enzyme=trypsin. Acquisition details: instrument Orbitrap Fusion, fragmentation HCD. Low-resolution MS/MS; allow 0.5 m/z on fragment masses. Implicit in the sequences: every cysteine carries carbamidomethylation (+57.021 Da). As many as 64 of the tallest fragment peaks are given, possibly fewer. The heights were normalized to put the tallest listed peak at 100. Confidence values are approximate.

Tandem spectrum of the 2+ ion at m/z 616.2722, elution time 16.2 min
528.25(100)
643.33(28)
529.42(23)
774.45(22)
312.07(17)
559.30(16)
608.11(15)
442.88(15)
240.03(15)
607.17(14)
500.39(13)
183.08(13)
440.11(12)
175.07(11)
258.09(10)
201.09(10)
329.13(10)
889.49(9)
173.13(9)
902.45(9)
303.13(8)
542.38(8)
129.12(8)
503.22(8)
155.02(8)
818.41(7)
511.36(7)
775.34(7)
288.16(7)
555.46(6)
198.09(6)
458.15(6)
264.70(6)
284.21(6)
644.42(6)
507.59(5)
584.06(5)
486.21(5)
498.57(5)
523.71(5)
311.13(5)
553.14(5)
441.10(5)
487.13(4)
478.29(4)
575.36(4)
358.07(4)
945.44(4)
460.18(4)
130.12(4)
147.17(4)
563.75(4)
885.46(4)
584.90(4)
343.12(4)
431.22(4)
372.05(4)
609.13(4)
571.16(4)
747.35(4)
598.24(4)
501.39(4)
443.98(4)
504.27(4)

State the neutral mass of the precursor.
It comes to 1230.530 Da, via (m/z − 1.00728) × 2.

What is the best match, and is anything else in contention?
EAEQMDPQQR (99%)

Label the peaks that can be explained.
ion	m/z
a2	173.13
y1	175.07
b2-18	183.08
b2	201.09
y2	303.13
b3-18	312.07
y3	431.22
b4-18	440.11
y7-18^2	442.88
b4	458.15
y4-17	511.36
y4	528.25
y4 iso1	529.42
b5-18	571.16
p-18^2	607.17
y5	643.33
y5 iso1	644.42
y6	774.45
y6 iso1	775.34
y7-17	885.46
y7	902.45

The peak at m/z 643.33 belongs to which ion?
The ion y5 gives the peak at m/z 643.33; it corresponds to the last 5 residues (DPQQR), charge 1+.

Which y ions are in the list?
y1, y2, y3, y4, y5, y6 and y7.

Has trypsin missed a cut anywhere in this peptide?
None present.